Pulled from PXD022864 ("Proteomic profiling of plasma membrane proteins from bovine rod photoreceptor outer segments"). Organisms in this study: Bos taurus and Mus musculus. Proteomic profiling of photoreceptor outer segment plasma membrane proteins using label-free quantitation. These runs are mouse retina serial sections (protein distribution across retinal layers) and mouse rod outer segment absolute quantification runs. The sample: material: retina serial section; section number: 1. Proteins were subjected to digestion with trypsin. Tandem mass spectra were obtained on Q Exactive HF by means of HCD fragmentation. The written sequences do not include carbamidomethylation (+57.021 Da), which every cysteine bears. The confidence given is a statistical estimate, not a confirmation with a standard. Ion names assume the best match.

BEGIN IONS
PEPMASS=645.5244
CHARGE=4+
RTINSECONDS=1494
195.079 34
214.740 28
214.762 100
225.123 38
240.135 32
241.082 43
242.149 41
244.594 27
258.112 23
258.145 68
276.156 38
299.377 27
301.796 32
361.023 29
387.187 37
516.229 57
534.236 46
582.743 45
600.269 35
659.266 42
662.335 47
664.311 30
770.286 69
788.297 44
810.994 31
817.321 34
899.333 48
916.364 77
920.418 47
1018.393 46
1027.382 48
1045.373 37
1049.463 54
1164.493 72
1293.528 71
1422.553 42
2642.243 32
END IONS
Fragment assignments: {"y9": 1164.493, "y10": 1293.528, "y2-H2O": 258.145, "y4-H2O": 516.229, "y8": 1049.463, "y5": 662.335, "y7": 920.418, "y4": 534.236, "y9++": 582.743, "y11": 1422.553, "b2": 242.149, "b2-NH3": 225.123, "y2": 276.156, "y3-H2O": 387.187}
Possible peptides:
* IQEEREDEQEEDEEEKEEEK, 90%
Formula: C102H159N27O51
Theoretical neutral mass: 2578.0678 Da
Matched intensity: 43%
Cleavages seen: 9 of 19
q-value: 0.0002
Protein match: Cyclic nucleotide-gated channel beta-1 (Cngb1, E1AZ71)
Position in protein: 377-396
Precursor neutral mass: 2578.068 Da
Stretches of unproven order: I1-Q2, E3-Q9, E19-K20